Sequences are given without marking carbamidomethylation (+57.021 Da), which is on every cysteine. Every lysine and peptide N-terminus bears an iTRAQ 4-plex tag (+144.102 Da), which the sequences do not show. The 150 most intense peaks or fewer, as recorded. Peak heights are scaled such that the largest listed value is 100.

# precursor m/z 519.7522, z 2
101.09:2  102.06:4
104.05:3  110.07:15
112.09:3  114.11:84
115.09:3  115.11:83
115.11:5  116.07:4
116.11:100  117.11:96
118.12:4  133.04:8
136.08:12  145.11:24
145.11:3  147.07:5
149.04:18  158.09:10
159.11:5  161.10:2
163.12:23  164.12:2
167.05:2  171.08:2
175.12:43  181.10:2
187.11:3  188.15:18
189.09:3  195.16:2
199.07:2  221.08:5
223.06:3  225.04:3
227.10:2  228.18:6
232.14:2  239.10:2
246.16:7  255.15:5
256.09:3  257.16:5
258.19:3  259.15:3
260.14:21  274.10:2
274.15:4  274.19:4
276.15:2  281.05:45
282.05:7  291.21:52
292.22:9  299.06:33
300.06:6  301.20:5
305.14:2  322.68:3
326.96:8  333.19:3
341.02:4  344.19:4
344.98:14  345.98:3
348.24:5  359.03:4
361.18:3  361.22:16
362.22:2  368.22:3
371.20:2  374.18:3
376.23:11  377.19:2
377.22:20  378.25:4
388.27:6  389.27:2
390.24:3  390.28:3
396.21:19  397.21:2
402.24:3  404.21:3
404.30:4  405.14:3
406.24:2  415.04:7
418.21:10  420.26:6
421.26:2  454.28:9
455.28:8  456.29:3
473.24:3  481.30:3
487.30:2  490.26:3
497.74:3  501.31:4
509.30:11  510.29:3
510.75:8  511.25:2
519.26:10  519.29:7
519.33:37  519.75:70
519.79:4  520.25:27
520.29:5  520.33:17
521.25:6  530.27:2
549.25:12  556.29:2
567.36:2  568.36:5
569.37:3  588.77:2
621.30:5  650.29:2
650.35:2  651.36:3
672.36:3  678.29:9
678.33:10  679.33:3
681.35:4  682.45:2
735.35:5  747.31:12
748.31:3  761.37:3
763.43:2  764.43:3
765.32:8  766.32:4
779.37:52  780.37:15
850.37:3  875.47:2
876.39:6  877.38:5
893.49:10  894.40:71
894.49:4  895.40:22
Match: DTGMESVR
Confidence: almost certain
PTMs: only the fixed ones; Intensity explained: 50%; Cleavages seen: 7 of 7; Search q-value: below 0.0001; Organism: Mus musculus
Assignments:
102.06  immonium E
104.05  immonium M
112.09  immonium R-NH3
114.11  reporter ion
115.11  reporter ion
115.11  reporter ion
116.11  reporter ion
117.11  reporter ion
118.12  reporter ion iso1
145.11  cleaved tag
158.09  y1-NH3
175.12  y1
232.14  a1
257.16  y2-NH3
260.14  b1
274.19  y2
333.19  a2
344.19  y3-NH3
361.18  b2
361.22  y3
362.22  y3 iso1
405.14  internal GMES
418.21  b3
490.26  y4
510.75  precursor-H2O++
511.25  precursor-H2O++ iso1
519.75  precursor++
520.25  precursor++ iso1
521.25  a4
549.25  b4
621.30  y5
650.29  a5
678.29  b5
678.33  y6
679.33  y6 iso1
747.31  b6-H2O
748.31  b6-H2O iso1
761.37  y7-H2O
765.32  b6
766.32  b6 iso1
779.37  y7
780.37  y7 iso1

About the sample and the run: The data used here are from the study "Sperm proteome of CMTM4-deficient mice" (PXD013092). The sample derives from Mus musculus. Sample conditions: material: sperm; itraq mix: Cmtm4 knockout and wild type. Protease used: trypsin. For these measurements the instrument was Q Exactive.